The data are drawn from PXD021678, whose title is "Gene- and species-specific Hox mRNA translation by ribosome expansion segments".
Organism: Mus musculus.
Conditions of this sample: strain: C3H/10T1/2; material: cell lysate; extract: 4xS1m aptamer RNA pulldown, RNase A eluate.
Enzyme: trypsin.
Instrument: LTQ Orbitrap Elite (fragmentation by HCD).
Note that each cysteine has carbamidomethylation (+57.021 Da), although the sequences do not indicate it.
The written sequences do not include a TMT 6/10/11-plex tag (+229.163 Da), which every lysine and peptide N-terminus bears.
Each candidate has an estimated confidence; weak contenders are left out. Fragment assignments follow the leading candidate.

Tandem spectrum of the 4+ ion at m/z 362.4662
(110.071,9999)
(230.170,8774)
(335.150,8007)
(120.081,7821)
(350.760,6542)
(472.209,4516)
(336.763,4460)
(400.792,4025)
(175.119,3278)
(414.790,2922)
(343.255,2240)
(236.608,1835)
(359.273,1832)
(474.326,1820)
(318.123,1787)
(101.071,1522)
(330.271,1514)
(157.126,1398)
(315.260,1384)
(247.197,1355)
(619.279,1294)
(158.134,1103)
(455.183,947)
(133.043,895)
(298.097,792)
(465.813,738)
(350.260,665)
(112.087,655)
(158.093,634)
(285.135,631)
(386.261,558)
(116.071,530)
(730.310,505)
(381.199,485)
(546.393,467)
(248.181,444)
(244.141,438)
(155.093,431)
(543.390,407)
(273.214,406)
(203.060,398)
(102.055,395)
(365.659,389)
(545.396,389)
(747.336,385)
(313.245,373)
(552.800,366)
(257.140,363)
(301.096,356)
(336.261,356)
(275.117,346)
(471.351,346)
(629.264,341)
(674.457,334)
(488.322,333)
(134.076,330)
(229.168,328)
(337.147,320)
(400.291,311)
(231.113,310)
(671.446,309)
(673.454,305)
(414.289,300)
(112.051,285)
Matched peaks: imm Q 101.071, imm H 110.071, imm R-17 112.087, imm F 120.081, imm C(cam) 133.043, y(1)-17 158.093, y(1) 175.119, intact tag 230.170, y(3)^2+ 236.608, FH-28 internal 257.140, FH internal 285.135, HC internal 298.097, a(1) 315.260, y(2)-17 318.123, y(2) 335.150, b(1) 343.255, b(2)^2+ 350.760, y(5)-17^2+ 365.659, b(3)^2+ 414.790, y(3)-17 455.183, y(3) 472.209, b(4)^2+ 488.322, y(6)^2+ 552.800, y(4) 619.279, y(5)-17 730.310, y(5) 747.336
Proposed peptide: LKQFHCR
Chance of being right: 99%
Mods: only the fixed ones | Chemical formula: C59[13C]8H109N17[15N]2O14S | Monoisotopic mass: 1445.8331 Da | Precursor mass error: +1.8 ppm | Explained intensity: 70% | Cleavages seen: 6 of 6 | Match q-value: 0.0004 | From protein: Probable ATP-dependent RNA helicase DDX20 (Ddx20, Q9JJY4) | Protein positions: 356-362 | Neutral mass: 1445.836 Da